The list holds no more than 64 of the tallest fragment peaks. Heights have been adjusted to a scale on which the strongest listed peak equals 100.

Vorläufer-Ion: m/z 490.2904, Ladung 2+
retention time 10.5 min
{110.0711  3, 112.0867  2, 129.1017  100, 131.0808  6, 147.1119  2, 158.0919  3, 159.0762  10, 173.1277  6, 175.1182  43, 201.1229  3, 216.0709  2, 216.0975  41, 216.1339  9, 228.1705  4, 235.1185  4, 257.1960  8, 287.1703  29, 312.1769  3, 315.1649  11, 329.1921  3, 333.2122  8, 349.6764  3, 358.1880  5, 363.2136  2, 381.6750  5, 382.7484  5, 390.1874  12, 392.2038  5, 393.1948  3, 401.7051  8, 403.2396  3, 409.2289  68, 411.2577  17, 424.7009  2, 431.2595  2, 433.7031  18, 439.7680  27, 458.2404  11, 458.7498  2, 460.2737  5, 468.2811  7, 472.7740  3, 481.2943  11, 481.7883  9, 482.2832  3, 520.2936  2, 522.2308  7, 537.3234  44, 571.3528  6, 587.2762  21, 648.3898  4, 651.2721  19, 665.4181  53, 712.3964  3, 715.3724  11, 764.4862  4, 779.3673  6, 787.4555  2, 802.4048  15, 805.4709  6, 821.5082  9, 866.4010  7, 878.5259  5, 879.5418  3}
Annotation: 175.1182 = y1 +R; 312.1769 = y2 +H; 409.2289 = y3 +P; 537.3234 = y4 +K; 665.4181 = y5 +K; 333.2122 = y5++; 764.4862 = y6 +V; 382.7484 = y6++; 821.5082 = y7 +G; 411.2577 = y7++; 878.5259 = y8 +G; 439.7680 = y8++; 159.0762 = b2 +TG; 216.0975 = b3 +G; 315.1649 = b4 +V; 571.3528 = b6 +KK; 805.4709 = b8 +PH; 403.2396 = b8++; 158.0919 = y1-NH3; 392.2038 = y3-NH3; 520.2936 = y4-NH3; 648.3898 = y5-NH3; 431.2595 = y8-NH3++; 787.4555 = b8-H2O; 131.0808 = a2; 287.1703 = a4; 228.1705 = internal VK; 235.1185 = internal PH; 257.1960 = internal KK; 363.2136 = internal KPH; 110.0711 = immonium H; 112.0867 = immonium R-NH3
Best match: TGGVKKPHR (secure, 99%)
Monoisotopic mass: 978.5723 Da
Error: -6.2 ppm
Bond coverage: 8 of 8
Order not fixed by the main ion series: none

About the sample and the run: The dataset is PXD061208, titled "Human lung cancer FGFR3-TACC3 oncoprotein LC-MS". Sample from Homo sapiens. Sample conditions: strain: A549; material: cell lysate immunoprecipitate; genotype: FGFR3 overexpression; extract: anti-FLAG immunoprecipitation. The digestion used trypsin. Tandem mass spectra were obtained on Orbitrap Exploris 480 by means of HCD fragmentation.